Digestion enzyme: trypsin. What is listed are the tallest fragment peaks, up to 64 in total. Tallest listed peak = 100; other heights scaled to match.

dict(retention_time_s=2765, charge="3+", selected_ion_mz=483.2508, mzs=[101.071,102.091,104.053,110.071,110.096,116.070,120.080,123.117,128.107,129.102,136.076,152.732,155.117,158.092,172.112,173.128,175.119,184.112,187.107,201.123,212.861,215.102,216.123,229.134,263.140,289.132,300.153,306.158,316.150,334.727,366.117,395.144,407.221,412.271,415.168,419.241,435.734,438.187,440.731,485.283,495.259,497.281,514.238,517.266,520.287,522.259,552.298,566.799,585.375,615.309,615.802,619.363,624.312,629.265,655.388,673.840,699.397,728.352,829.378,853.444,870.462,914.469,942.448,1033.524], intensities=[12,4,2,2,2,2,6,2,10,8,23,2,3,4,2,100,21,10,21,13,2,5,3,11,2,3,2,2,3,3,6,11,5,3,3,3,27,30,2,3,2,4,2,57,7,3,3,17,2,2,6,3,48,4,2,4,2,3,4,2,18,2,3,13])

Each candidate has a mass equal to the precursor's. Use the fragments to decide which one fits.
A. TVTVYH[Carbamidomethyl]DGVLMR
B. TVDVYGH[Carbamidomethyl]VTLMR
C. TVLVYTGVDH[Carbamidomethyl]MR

B; TVDVYGH[Carbamidomethyl]VTLMR.

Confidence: 90%
Assigned peaks: {"Imm-M": 104.053, "Imm-H": 110.071, "Imm-Y": 136.076, "y1-17": 158.092, "a2": 173.128, "y1": 175.119, "internal VD-28": 187.107, "b2": 201.123, "internal VD": 215.102, "internal VY": 263.140, "y2-17": 289.132, "y2": 306.158, "b3": 316.150, "y6(2+)": 407.221, "internal YGH[Carbamidomethyl]": 415.168, "y3": 419.241, "y7(2+)": 435.734, "internal VYGH[Carbamidomethyl]": 514.238, "y8(2+)": 517.266, "y4": 520.287, "y9(2+)": 566.799, "y10-18(2+)": 615.309, "y10-17(2+)": 615.802, "y5": 619.363, "y10(2+)": 624.312, "y11(2+)": 673.840, "b7": 829.378, "y7": 870.462, "y8": 1033.524}